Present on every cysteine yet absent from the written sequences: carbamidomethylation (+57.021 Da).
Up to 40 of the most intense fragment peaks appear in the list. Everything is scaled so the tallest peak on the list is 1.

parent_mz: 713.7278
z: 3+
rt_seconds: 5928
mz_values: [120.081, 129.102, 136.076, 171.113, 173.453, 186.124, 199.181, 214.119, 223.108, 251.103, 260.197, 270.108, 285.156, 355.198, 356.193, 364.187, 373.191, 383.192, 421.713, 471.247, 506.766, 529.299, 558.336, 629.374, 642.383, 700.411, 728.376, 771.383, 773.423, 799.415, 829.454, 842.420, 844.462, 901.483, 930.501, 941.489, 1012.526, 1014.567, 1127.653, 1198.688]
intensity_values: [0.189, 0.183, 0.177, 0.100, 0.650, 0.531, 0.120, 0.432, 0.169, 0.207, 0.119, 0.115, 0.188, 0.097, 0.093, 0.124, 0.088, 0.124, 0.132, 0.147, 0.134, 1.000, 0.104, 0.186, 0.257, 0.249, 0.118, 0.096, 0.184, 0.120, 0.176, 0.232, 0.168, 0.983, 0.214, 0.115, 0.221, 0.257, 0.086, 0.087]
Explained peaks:
y(2) +LK 260.197
y(5) +PGD 529.299
y(6) +L 642.383
y(7) +M 773.423
y(8) +A 844.462
y(9) +G 901.483
y(10) +I 1014.567
y(11) +L 1127.653
y(12) +A 1198.688
b(2) +NV 214.119
b(3) +A 285.156
b(4) +A 356.193
b(8) 771.383
b(9) +A 842.420
b(10) +V 941.489
b(11) +A 1012.526
y(1)-18 129.102
a(2) 186.124
internal VA 171.113
internal PGD 270.108
internal IGAM 373.191
internal LPGD 383.192
Possible identities:
* NVAAGQMVAVALIGAMLPGDLK | 0.99
Modified residues: none
Elemental formula: C94H163N25O27S2
Calculated monoisotopic mass: 2138.1592 Da
Bonds covered: 14 of 21
From protein: Phenylalanine--tRNA ligase beta subunit (pheT, A0AA86DXI8)
Position in protein: 82-103
Protein's organism: Sulfurospirillum multivorans

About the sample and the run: The study covers Sulfurospirillum multivorans and Sulfurospirillum cavolei NBRC 109482. Sample details: material: cells; extract: crude extract, short SDS gel cleanup. Peptides were generated by digestion with trypsin. Data were collected with HCD fragmentation on Orbitrap Fusion.